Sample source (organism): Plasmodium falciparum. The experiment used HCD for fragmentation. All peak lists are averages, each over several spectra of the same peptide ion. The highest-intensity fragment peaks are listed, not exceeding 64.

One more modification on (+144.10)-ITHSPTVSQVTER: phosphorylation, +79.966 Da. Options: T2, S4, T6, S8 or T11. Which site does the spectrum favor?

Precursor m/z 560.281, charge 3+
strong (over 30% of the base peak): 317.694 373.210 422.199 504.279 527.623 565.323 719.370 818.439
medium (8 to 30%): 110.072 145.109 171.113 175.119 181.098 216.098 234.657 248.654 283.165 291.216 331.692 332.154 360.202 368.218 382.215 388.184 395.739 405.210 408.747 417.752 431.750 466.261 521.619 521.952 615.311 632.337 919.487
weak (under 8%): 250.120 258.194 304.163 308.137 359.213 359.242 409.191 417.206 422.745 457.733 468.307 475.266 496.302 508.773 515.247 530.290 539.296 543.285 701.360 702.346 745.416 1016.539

Assigned site S4: (+144.10)-ITHS(+79.97)PTVSQVTER. Ion(s) b3++ at 248.654, b2 at 359.242 and b3 at 496.302: match for S4, no match for T2. b4++ at 332.154, y9++ at 508.773 and y8 at 919.487: consistent with S4, not with T6. The assignment to S4 agrees with y6 at 719.370, y7 at 818.439 and y8 at 919.487, while the assignment to S8 does not.

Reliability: 0.99
Fragment matches:
110.072 → Imm-H
145.109 → tag ion
175.119 → y1
216.098 → internal SQ
248.654 → b3++
258.194 → b1
283.165 → b4-H3PO4++
304.163 → y2
331.692 → b5-H3PO4++
332.154 → b4++
359.242 → b2
382.215 → b6-H3PO4++
388.184 → y3-NH3
405.210 → y3
422.199 → b6-H2O++
431.750 → b7-H3PO4++
468.307 → a3
475.266 → b8-H3PO4++
496.302 → b3
504.279 → y4
508.773 → y9++
515.247 → b8-H2O++
527.623 → precursor-H3PO4+++
539.296 → b9-H3PO4++
543.285 → y10-H3PO4++
565.323 → b4-H3PO4
615.311 → y5-NH3
632.337 → y5
701.360 → y6-H2O
702.346 → y6-NH3
719.370 → y6
818.439 → y7
919.487 → y8
1016.539 → y9